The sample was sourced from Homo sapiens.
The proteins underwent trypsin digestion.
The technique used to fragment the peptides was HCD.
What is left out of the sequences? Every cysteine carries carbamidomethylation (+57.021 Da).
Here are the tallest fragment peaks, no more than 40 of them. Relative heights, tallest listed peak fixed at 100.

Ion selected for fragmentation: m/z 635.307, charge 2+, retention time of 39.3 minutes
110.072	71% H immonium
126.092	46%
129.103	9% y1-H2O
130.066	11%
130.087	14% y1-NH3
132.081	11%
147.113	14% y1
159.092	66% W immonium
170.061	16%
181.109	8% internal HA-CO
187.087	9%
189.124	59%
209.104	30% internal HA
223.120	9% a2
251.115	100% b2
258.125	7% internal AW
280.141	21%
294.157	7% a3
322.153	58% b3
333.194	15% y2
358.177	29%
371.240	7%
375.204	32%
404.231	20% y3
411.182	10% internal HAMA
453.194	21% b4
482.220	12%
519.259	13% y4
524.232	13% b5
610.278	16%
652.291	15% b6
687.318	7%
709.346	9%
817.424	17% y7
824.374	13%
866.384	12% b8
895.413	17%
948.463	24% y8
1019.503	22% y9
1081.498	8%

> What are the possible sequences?
[Acetyl]-AHAMAQVDAWK
P(correct): 99%

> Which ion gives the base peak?
The peak at m/z 251.115 is the ion b2, which here means the first 2 residues (AH), charge 1+.

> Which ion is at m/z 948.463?
The identity of the m/z 948.463 peak is y8: the last 8 residues (MAQVDAWK), charge 1+.

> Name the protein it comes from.
Acyl-coenzyme A thioesterase 1 (ACOT1, Q86TX2), residues 390 to 400; number of other genes with the same peptide: 1.

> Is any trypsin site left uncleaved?
Missed cleavages: none.